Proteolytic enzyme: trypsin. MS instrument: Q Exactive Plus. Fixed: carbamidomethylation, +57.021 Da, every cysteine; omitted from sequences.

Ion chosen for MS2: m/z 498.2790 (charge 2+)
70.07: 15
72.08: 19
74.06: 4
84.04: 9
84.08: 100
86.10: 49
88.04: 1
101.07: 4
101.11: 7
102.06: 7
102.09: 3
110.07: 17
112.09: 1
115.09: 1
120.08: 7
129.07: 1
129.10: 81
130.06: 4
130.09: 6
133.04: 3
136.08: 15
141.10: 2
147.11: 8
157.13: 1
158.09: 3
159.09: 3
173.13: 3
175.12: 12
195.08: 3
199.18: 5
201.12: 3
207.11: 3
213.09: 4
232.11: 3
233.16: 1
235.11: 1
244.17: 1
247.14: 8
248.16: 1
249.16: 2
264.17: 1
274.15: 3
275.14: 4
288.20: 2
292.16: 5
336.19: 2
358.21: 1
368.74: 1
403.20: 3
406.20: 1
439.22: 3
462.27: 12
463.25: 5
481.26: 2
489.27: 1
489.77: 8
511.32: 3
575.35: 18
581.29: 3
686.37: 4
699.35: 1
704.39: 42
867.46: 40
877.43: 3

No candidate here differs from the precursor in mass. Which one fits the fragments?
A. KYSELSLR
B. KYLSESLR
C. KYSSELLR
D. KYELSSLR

KYELSSLR, listed as D.

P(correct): 99%
Fragment assignments:
84.08 → Imm-K-NH3
86.10 → Imm-L/I
704.39 → y(6)+
867.46 → y(7)+
575.35 → y(5)+
136.08 → Imm-Y
175.12 → y(1)+
462.27 → y(4)+
84.04 → Imm-E-H2O
489.77 → precursor-NH3++
101.11 → a(1)+
102.06 → Imm-E
292.16 → b(2)+
275.14 → b(2)-NH3+
274.15 → b(2)-H2O+
158.09 → y(1)-NH3+
403.20 → b(3)-H2O+
288.20 → y(2)+
112.09 → Imm-R-NH3
264.17 → a(2)+
406.20 → int YEL
358.21 → y(3)-NH3+